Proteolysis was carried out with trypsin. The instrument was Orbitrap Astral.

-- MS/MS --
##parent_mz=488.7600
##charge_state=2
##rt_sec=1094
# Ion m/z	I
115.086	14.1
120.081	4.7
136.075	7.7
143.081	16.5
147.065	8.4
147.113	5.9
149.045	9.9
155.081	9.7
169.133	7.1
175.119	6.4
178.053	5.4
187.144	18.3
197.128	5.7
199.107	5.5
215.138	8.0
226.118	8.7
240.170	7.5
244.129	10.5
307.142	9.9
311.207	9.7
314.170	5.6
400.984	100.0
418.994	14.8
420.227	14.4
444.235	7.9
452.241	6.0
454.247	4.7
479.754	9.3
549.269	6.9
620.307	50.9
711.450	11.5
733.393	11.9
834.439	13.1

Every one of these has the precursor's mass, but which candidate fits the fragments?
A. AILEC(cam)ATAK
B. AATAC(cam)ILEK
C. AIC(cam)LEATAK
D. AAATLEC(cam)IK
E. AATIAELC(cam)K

Candidate E. Totals of matched b and y ions: 1 for A, 5 for B, 1 for C, 5 for D and 9 for E.

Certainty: very strong, 99%
Fragment matches: [(147.11, "y1"), (307.14, "y2"), (420.23, "y3"), (549.27, "y4"), (620.31, "y5"), (733.39, "y6"), (834.44, "y7"), (143.08, "b2"), (244.13, "b3"), (444.24, "y8-H2O²⁺"), (226.12, "b3-H2O"), (115.09, "a2"), (479.75, "parent-H2O²⁺"), (187.14, "int TI-CO"), (197.13, "int TI-H2O"), (215.14, "int TI"), (314.17, "int IAE")]